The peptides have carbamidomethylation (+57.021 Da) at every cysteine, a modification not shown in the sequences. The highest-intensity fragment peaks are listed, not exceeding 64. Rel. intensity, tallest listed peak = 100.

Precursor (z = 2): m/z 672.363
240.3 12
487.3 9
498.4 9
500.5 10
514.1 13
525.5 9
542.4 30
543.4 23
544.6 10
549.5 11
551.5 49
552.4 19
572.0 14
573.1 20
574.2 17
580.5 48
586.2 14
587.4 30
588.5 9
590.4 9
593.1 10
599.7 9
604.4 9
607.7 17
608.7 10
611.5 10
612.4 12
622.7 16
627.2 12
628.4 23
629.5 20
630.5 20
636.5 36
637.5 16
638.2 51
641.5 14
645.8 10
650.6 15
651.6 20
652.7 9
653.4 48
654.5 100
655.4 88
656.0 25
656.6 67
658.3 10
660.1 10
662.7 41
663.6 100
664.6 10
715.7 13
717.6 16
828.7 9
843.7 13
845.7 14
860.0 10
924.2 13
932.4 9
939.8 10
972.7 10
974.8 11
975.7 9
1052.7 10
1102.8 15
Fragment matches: 498.4 = y4-H2O, 551.5 = y9 2+, 587.4 = y5, 588.5 = y5 iso1, 663.6 = precursor-H2O 2+, 972.7 = y8
Peptide: LEEEQQALQKK [99%]
Mods: none; Molecular formula: C57H98N16O21; Monoisotopic mass: 1342.7092 Da; Bonds covered: 3 of 10; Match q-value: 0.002; Protein match: Tropomyosin beta chain (TPM2, P07951); Residues: 39-49; Taxon: Homo sapiens; Neutral mass: 1342.711 Da; Cleavage: one end was not made by the enzyme; Residues the ladder does not order: L1-E2, E4-Q6, A7-K11

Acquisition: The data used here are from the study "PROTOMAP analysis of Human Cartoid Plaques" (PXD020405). In terms of species, the sample is from Homo sapiens. Sample details: material: carotid atherosclerotic plaque tissue; clinical group: carotid atherosclerosis; method: SDS-PAGE in-gel tryptic digest, label-free LC-MS/MS; fraction: gel band 14. Enzyme: trypsin. Fragmentation type: CID. Expect fragment mass errors of up to 0.5 m/z.